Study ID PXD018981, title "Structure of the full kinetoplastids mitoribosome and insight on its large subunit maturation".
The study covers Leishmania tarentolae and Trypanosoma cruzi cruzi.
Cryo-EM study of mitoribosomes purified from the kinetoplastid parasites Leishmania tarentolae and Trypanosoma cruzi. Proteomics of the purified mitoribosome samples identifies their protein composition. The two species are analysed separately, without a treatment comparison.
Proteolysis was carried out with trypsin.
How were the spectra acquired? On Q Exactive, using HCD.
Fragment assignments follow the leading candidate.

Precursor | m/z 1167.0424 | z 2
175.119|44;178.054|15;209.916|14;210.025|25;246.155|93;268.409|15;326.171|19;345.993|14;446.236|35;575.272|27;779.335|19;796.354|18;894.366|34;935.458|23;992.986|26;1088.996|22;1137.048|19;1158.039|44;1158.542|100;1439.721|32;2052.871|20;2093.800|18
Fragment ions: [(175.119, "y1"), (246.155, "y2"), (446.236, "y4"), (575.272, "y5"), (1439.721, "y12"), (779.335, "b7"), (894.366, "b8"), (1158.039, "precursor-H2O^2"), (1158.542, "precursor-NH3^2")]
Leading candidate: AYDDASRDIYRVGFEEAEAR
How sure: fairly confident
Modified residues: none
Chemical formula: C100H149N29O36
Monoisotopic mass: 2332.0720 Da
Mass error: -0.8 ppm
Share of listed intensity explained: 63%
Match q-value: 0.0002
Species: Leishmania tarentolae